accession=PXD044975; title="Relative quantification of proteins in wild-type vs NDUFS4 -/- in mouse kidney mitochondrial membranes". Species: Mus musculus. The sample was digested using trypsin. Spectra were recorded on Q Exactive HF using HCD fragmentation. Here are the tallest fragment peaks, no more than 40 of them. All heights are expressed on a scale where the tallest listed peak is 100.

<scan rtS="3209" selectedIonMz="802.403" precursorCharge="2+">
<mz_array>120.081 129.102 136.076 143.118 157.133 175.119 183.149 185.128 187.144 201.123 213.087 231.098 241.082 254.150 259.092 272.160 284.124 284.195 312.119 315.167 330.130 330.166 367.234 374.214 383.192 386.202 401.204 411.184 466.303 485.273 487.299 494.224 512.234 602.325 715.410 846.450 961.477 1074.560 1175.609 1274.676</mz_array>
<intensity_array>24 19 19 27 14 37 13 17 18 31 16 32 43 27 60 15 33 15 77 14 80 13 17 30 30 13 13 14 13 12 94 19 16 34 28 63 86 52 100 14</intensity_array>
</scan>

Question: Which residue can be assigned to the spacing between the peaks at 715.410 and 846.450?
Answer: The spacing comes out at 131.040. That corresponds to methionine (M), residue mass 131.040.

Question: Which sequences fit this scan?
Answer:
1) EEAVTLDMLDLGAAR, 99%

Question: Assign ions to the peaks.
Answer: 175.119: y_1 | 201.123: internal VT | 231.098: a_2 | 241.082: b_2-H2O | 254.150: internal AVT-H2O | 259.092: b_2 | 272.160: internal AVT | 312.119: b_3-H2O | 330.130: b_3 | 330.166: internal TLD | 374.214: y_4 | 401.204: internal EAVT | 411.184: b_4-H2O | 487.299: y_5 | 512.234: b_5-H2O | 602.325: y_6 | 715.410: y_7 | 846.450: y_8 | 961.477: y_9 | 1074.560: y_10 | 1175.609: y_11 | 1274.676: y_12

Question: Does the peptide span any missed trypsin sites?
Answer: Missed cleavages: none.

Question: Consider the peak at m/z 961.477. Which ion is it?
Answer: m/z 961.477 is y_9: the last 9 residues (DMLDLGAAR), charge 1+.

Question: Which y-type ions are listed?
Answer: y1, y4, y5, y6, y7, y8, y9, y10, y11 and y12.